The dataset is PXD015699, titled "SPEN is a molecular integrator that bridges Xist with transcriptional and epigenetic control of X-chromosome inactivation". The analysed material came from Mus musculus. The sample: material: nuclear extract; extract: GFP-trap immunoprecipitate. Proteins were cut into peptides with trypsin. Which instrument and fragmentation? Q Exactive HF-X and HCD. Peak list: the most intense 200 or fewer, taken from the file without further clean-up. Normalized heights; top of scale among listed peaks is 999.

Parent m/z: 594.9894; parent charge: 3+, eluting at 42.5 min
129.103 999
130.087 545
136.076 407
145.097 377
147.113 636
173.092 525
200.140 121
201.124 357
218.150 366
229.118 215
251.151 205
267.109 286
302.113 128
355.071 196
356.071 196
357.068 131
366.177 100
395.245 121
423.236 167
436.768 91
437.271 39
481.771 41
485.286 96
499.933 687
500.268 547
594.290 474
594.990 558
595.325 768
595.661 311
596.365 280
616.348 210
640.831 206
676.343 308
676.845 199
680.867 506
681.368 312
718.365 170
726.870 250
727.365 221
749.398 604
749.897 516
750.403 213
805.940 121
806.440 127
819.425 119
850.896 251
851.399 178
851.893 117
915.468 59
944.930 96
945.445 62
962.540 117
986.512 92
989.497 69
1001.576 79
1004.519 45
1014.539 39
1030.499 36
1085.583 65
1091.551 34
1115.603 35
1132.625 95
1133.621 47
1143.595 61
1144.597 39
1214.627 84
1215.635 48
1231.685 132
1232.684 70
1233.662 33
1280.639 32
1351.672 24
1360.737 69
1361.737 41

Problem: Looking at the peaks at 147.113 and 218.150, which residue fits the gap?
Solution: The spacing of 71.037 matches alanine (A), whose residue mass is 71.037.

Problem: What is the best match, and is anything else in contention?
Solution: TAIHEVMEQGRVTIAK
Estimated probability: 99%

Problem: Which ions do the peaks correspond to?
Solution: {"147.113": "y1 +K", "218.150": "y2 +A", "436.768": "y8++", "1001.576": "y9 +E", "1132.625": "y10 +M", "1231.685": "y11 +V", "616.348": "y11++", "1360.737": "y12 +E", "680.867": "y12++", "749.398": "y13++ +H", "499.933": "y13+++", "805.940": "y14++ +I", "173.092": "b2 +TA", "423.236": "b4 +IH", "1351.672": "b12", "676.343": "b12++", "726.870": "b13++ +T", "129.103": "y1-H2O", "130.087": "y1-NH3", "200.140": "y2-H2O", "201.124": "y2-NH3", "145.097": "a2", "594.990": "prec+++", "229.118": "internal EV", "251.151": "internal IH", "267.109": "internal HE", "366.177": "internal HEV", "437.271": "y8++ isotope", "500.268": "y13+++ isotope", "595.325": "prec+++ isotope", "595.661": "prec+++ 2nd isotope", "676.845": "b12++ isotope", "681.368": "y12++ isotope", "727.365": "b13++ isotope", "749.897": "y13++ isotope", "750.403": "y13++ 2nd isotope", "806.440": "y14++ isotope", "1133.621": "y10 isotope", "1232.684": "y11 isotope", "1361.737": "y12 isotope"}